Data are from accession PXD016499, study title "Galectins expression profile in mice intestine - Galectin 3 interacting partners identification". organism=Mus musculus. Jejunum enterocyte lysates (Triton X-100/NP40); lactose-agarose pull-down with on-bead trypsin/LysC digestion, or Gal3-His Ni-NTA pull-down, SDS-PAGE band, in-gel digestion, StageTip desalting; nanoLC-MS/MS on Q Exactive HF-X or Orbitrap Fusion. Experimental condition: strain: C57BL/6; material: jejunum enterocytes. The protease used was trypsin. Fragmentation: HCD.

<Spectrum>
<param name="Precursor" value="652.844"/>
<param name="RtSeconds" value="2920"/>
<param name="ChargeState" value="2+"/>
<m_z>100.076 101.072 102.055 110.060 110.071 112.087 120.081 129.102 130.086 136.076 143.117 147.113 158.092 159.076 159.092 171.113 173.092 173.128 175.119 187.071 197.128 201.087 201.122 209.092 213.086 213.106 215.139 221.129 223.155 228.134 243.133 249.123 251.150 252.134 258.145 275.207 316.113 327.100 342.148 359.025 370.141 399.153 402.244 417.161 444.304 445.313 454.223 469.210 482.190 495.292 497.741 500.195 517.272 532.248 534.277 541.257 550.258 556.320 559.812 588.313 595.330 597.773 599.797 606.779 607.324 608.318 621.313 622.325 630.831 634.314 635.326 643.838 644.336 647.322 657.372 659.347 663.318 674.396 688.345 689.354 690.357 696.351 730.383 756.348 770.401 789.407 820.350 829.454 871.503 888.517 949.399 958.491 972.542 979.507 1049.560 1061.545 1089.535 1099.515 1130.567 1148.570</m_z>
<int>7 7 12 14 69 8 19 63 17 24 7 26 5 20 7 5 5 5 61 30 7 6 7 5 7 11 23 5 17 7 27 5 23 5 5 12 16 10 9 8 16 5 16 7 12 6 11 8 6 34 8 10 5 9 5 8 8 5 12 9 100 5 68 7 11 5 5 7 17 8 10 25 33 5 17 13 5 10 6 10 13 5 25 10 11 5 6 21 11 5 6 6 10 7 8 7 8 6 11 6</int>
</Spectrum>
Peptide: DAETTLTELRR
Match confidence: very high
Alternatives: none found
Mods: none
Molecular formula: C53H93N17O21
Calculated mass: 1303.6732 Da
Bonds covered: 7 of 10
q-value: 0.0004
From protein: Keratin, type I cytoskeletal 18 (Krt18, P05784)
Measured neutral mass: 1303.673 Da
Peak assignments: y10^2 595.330, y1 175.119, y8^2 495.292, precursor-NH3^2 644.336, b2 187.071, precursor-H2O^2 643.838, a2 159.076, y5-NH3 657.372, b3 316.113, y9^2 559.812, imm(E) 102.055, y3 444.304, y7-NH3 871.503, b10 1130.567, y8-NH3 972.542, b5-H2O 500.195, y5 674.396, imm(R-NH3) 112.087, b4 417.161, y1-NH3 158.092, y4-NH3 556.320, b4-H2O 399.153